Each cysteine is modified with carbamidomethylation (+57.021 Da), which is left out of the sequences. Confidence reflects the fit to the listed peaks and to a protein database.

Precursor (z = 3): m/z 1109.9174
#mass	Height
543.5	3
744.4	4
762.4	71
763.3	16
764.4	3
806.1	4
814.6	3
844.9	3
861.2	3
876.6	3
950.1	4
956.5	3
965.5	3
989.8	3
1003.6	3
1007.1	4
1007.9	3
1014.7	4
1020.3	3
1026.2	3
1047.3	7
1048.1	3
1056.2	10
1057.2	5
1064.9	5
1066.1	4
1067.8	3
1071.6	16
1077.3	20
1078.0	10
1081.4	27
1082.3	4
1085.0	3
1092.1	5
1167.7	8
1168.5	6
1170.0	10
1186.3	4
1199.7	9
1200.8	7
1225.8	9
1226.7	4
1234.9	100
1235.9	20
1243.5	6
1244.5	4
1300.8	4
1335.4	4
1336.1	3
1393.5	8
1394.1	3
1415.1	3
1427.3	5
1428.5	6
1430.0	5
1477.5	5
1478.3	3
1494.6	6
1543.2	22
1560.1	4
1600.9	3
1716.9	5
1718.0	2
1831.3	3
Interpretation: RGPPVATT(+79.97)PPLPPHLSAEETPLFLADSVIPK (60%) or RGPPVAT(+79.97)TPPLPPHLSAEETPLFLADSVIPK (25%)
Localization is not certain.
Protein match: Metabotropic glutamate receptor 1 (Grm1, P97772) | Position in protein: 981-1011 | Measured neutral mass: 3326.730 Da
Fragment assignments for the leading candidate: y5 (543.5), b8-H3PO4 (762.4), b8-H3PO4 isotope (763.3), b18++ (950.1), b10-H3PO4 (956.5), b19-H3PO4++ (965.5), y9 (989.8), b19++ (1014.7), b20-H2O++ (1056.2), parent-H3PO4+++ (1077.3), y20++ (1081.4), b11 (1167.7), b11 isotope (1168.5), b22++ (1170.0), y22++ (1186.3), y11 (1199.7), y11 isotope (1200.8), y23-H2O++ (1225.8), y23++ (1234.9), y12 (1300.8), b26++ (1393.5), y13 (1430.0), b29++ (1543.2), b16-H3PO4 (1600.9), y16 (1716.9), y16 isotope (1718.0)

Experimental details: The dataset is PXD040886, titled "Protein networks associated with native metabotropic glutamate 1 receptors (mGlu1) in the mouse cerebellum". Organism of origin: Mus musculus. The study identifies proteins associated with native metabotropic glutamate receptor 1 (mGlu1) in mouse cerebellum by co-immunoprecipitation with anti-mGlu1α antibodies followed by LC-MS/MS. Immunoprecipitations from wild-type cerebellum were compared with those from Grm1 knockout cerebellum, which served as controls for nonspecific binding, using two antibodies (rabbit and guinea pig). Recorded for this sample: material: cerebellum; treatment: immunoprecipitation with anti-mGlu1α antibody. The peptides come from proteins digested with trypsin. Acquired on LTQ Orbitrap with CID. Fragments were measured at unit resolution, so match them within 0.5 m/z.